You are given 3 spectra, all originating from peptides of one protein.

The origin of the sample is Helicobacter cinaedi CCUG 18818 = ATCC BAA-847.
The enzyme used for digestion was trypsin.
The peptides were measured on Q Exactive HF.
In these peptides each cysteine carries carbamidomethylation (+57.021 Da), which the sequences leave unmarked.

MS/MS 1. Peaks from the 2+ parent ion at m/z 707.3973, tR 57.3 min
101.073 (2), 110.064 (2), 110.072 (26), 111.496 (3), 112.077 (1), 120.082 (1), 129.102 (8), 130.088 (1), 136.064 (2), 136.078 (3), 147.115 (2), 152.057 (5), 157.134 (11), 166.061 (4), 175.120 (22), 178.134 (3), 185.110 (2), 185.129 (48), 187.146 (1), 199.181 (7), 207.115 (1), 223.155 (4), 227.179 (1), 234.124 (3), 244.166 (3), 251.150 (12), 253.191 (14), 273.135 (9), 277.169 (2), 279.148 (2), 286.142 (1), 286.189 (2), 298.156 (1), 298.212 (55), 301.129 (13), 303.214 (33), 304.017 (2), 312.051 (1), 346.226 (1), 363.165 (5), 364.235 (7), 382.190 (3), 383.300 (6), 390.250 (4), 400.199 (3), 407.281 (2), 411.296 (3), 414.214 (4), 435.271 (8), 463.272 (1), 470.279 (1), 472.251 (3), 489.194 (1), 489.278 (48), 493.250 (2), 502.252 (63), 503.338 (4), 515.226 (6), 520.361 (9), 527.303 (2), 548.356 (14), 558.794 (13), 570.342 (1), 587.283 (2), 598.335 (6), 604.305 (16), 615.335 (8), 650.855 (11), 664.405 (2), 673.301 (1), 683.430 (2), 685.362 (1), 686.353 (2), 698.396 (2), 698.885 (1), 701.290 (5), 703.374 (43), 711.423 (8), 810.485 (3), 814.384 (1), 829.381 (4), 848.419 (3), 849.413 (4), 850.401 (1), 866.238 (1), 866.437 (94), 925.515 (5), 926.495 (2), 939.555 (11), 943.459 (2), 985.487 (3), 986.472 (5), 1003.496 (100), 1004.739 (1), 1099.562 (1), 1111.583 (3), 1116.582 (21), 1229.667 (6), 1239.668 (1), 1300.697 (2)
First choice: IALIHYVDGEKR - firm, 99%
Explained peaks:
mz,ion
110.072,imm. H
136.078,imm. Y
157.134,a2
175.120,y1
185.129,b2
223.155,int(IH-CO)
251.150,int(IH)
273.135,int(HY-CO)
286.189,y2-NH3
298.212,b3
301.129,int(HY)
303.214,y2
364.235,int(LIH)
383.300,a4
400.199,int(HYV)
411.296,b4
414.214,int(IHY)
435.271,int(ALIH)
472.251,y4-NH3
489.278,y4
493.250,y8-H2O++
502.252,y8++
515.226,int(HYVD)
520.361,a5
548.356,b5
558.794,y9++
587.283,y5-NH3
604.305,y5
615.335,y10++
650.855,y11++
685.362,y6-H2O
686.353,y6-NH3
698.396,precursor-H2O++
698.885,precursor-NH3++
703.374,y6
711.423,b6
810.485,b7
848.419,y7-H2O
849.413,y7-NH3
866.437,y7
925.515,b8
985.487,y8-H2O
986.472,y8-NH3
1003.496,y8
1099.562,y9-NH3
1111.583,b10
1116.582,y9
1229.667,y10
1239.668,b11
1300.697,y11

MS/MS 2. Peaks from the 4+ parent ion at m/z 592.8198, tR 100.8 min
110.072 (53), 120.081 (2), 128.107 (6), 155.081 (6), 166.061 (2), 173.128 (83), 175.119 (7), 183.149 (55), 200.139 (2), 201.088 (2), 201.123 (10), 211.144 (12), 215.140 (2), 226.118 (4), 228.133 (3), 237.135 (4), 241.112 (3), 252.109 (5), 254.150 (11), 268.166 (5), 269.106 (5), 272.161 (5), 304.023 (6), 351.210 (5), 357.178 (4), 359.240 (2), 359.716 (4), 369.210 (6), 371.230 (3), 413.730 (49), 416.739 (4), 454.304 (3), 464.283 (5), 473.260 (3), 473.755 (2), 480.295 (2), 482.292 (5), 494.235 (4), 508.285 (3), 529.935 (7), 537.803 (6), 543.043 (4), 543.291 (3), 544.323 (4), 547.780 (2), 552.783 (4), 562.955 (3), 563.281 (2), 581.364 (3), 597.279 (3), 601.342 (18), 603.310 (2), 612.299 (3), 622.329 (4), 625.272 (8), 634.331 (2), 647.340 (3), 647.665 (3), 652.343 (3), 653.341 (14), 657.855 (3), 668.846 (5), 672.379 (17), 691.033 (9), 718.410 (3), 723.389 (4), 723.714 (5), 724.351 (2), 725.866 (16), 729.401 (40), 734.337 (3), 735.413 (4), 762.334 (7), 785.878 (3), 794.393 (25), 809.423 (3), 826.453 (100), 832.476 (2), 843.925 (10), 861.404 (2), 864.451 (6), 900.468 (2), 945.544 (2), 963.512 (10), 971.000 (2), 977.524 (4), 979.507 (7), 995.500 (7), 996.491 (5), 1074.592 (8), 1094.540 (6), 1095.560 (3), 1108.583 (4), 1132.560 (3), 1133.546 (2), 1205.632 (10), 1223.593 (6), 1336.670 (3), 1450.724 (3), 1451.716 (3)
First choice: SIPIGTIVHNIEMHPGAGGQLAR - firm, 99%
Explained peaks:
mz,ion
110.072,imm. H
155.081,int(PG)
173.128,a2
175.119,y1
183.149,int(IP-CO)
200.139,int(NI-CO)
201.123,b2
211.144,int(IP)
215.140,int(TI)
226.118,int(PGA)
228.133,int(NI)
237.135,int(VH)
241.112,int(MH-CO)
252.109,int(HN)
254.150,int(IGT-H2O)
268.166,int(PIG)
269.106,int(MH)
272.161,int(IGT)
357.178,int(NIE)
359.240,y3
371.230,int(GTIV)
413.730,y9++
494.235,int(HNIE)
508.285,b10-NH3++
529.935,y15+++
544.323,y5
547.780,y11++
562.955,y16+++
581.364,int(PIGTIV)
601.342,y6
612.299,y12++
634.331,y18+++
653.341,y19+++
668.846,y13++
672.379,y7
691.033,y20+++
723.389,y21+++
725.866,y14++
729.401,y8
785.878,y15-NH3++
794.393,y15++
809.423,y9-NH3
826.453,y9
843.925,y16++
900.468,y17++
963.512,y10
971.000,y19-NH3++
979.507,y19++
1223.593,y12
1336.670,y13
1450.724,y14
1451.716,y14 13C

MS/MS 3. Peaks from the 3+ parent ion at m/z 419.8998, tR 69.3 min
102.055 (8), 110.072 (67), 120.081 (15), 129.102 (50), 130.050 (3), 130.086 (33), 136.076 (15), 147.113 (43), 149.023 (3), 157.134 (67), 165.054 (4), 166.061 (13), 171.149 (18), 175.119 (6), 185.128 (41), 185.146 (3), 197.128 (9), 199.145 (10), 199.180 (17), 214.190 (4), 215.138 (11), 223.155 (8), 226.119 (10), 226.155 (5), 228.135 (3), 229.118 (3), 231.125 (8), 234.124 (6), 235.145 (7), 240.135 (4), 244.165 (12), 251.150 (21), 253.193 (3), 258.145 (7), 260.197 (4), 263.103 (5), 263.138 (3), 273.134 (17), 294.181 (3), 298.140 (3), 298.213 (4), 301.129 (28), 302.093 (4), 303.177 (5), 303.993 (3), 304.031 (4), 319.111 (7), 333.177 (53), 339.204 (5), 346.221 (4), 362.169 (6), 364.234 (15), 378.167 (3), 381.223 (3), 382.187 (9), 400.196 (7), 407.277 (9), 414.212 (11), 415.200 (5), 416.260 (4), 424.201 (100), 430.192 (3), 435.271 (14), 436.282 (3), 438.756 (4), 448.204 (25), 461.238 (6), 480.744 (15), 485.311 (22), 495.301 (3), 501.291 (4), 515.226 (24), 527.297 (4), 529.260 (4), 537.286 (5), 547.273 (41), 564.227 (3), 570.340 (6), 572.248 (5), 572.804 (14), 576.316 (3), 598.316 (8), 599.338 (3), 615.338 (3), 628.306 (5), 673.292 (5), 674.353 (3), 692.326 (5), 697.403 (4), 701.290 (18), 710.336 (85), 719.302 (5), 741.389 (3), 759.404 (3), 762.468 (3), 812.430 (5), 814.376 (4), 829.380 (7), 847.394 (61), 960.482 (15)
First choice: IALIHYVDGEK - firm, 99%
Explained peaks:
mz,ion
102.055,imm. E
110.072,imm. H
129.102,y1-H2O
130.086,y1-NH3
136.076,imm. Y
147.113,y1
157.134,a2
185.128,b2
223.155,int(IH-CO)
235.145,int(YV-CO)
251.150,int(IH)
258.145,y2-H2O
263.138,int(YV)
273.134,int(HY-CO)
298.213,b3
301.129,int(HY)
333.177,y3
364.234,int(LIH)
378.167,int(YVD)
400.196,int(HYV)
414.212,int(IHY)
415.200,y7-H2O++
424.201,y7++
430.192,y4-H2O
435.271,int(ALIH)
448.204,y4
480.744,y8++
515.226,int(HYVD)
527.297,int(LIHY)
529.260,y5-H2O
537.286,y9++
547.273,y5
572.804,y10++
692.326,y6-H2O
710.336,y6
829.380,y7-H2O
847.394,y7
960.482,y8

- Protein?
  Large ribosomal subunit protein uL2 (rplB, A0AAI8MLP8).

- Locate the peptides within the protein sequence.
  IALIHYVDGEK (91-101), IALIHYVDGEKR (91-102), SIPIGTIVHNIEMHPGAGGQLAR (135-157).

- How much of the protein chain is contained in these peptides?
  In residues: 35 of 275, or 13%.